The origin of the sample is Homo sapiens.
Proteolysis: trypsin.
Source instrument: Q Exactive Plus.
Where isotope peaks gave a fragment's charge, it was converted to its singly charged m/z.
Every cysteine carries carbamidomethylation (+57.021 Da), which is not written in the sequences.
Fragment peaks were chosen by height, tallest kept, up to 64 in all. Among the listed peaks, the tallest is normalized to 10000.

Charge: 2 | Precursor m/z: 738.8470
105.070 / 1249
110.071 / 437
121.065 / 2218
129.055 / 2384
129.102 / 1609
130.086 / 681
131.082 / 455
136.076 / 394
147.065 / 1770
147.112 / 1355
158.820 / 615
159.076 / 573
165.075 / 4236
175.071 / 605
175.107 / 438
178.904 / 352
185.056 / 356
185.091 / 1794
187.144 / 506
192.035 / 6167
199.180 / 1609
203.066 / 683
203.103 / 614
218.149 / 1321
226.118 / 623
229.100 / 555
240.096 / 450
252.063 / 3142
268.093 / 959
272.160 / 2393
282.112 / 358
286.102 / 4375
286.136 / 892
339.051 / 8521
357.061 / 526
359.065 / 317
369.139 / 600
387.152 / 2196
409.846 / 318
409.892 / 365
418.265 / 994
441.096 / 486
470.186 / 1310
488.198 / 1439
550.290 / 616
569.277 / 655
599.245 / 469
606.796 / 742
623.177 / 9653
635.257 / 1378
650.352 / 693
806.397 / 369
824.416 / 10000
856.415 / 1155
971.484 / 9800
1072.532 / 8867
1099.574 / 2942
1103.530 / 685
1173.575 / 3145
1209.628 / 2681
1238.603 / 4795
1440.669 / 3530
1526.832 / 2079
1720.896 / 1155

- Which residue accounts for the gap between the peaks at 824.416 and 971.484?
  The observed gap, 147.068, agrees with the residue mass of phenylalanine (F), 147.068.

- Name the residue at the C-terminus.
  Lysine, written K.

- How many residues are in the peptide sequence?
  14 residues in total.

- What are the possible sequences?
  DSTTTFSSTMSLAK
Estimated confidence: very high, 99%
Alternatives: none found

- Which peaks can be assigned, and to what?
  y8	824.416
y9	971.484
y10	1072.532
b3-H2O	286.102
y11	1173.575
int. SLA	272.160
b4-H2O	387.152
y1-H2O	129.102
b5-H2O	488.198
y1	147.112
y2	218.149
y4	418.265
y6	650.352
b2	203.066
y1-NH3	130.086
a2	175.071
b2-H2O	185.056

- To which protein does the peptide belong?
  Trafficking kinesin-binding protein 2 (TRAK2, O60296), residues 730 to 743.